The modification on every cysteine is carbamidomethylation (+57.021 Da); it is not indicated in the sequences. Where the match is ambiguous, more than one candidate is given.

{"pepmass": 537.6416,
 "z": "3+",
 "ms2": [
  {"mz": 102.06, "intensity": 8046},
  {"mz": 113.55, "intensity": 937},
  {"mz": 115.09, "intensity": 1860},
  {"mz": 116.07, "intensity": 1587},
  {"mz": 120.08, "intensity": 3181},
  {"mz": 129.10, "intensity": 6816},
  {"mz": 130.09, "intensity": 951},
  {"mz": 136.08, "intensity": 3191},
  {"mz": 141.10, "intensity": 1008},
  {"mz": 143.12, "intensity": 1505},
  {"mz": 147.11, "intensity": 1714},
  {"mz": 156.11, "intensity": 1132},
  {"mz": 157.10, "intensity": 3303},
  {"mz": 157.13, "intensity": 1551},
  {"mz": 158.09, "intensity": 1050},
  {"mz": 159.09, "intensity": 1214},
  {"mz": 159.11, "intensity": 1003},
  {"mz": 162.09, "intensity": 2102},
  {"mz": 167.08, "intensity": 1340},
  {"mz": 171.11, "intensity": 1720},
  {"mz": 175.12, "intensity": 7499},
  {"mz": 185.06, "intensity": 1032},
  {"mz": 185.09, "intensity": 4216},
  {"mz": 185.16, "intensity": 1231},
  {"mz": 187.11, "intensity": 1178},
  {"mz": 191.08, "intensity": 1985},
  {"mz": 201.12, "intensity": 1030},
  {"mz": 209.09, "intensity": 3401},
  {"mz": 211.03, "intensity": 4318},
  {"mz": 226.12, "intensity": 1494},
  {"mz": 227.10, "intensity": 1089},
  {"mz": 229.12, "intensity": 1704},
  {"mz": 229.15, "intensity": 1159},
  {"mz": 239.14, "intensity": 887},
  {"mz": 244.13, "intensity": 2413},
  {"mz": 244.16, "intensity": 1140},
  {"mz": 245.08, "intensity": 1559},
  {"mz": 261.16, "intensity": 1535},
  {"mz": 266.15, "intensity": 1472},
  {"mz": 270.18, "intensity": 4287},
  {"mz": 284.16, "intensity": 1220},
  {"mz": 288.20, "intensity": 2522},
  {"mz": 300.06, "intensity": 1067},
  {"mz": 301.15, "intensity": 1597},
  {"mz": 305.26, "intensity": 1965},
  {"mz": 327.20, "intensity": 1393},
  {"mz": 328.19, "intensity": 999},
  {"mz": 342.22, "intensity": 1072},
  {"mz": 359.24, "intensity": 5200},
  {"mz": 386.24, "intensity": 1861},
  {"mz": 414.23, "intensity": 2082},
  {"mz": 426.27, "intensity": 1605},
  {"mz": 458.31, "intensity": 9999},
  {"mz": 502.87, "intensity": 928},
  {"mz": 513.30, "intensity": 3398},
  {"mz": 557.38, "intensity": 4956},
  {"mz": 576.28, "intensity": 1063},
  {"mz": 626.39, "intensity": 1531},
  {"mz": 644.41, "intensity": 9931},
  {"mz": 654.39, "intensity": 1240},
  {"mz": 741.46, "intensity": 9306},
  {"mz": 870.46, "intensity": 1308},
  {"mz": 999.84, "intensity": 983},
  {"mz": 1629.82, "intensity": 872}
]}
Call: DKGIVLDEPSVVAIR
Est. probability: 0.98
Modified residues: none; Theoretical neutral mass: 1609.9039 Da; Error: -0.6 ppm; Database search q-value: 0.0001; Protein: Cell shape-determining protein MreB (mreB, Q0KFF6); Location: 28-42; Measured neutral mass: 1609.903 Da; Order taken from the database: D1-K2, D7-E8
Interpreted peaks:
* 102.06 = imm. E
* 143.12 = internal-GI-CO
* 157.10 = internal-PS-CO
* 158.09 = y(1)-NH3
* 159.11 = internal-SV-CO
* 167.08 = internal-PS-H2O
* 171.11 = internal-GI
* 175.12 = y(1)
* 185.09 = internal-PS
* 187.11 = internal-SV
* 201.12 = internal-LD-CO
* 226.12 = b(2)-H2O
* 227.10 = b(2)-NH3
* 229.12 = internal-LD
* 244.13 = b(2)
* 245.08 = internal-DE
* 266.15 = internal-PSV-H2O
* 284.16 = internal-PSV
* 288.20 = y(2)
* 301.15 = b(3)
* 328.19 = internal-VLD
* 342.22 = y(3)-NH3
* 359.24 = y(3)
* 386.24 = a(4)
* 414.23 = b(4)
* 458.31 = y(4)
* 513.30 = b(5)
* 557.38 = y(5)
* 626.39 = b(6)
* 644.41 = y(6)
* 741.46 = y(7)
* 870.46 = b(8)

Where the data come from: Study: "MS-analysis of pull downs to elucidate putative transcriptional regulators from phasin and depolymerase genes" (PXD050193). The specimen is from Cupriavidus necator H16. Sample conditions: strain: Re2058/pCB113 (derived from H16); material: promoter pull-down eluate from crude protein extract; medium: mineral salts medium with canola oil and urea; treatment: promoter DNA pull-down. Proteolysis was carried out with trypsin. Instrument used: Q Exactive HF. The peak lists were processed by MaxQuant, which moves fragments of known charge to their 1+ m/z.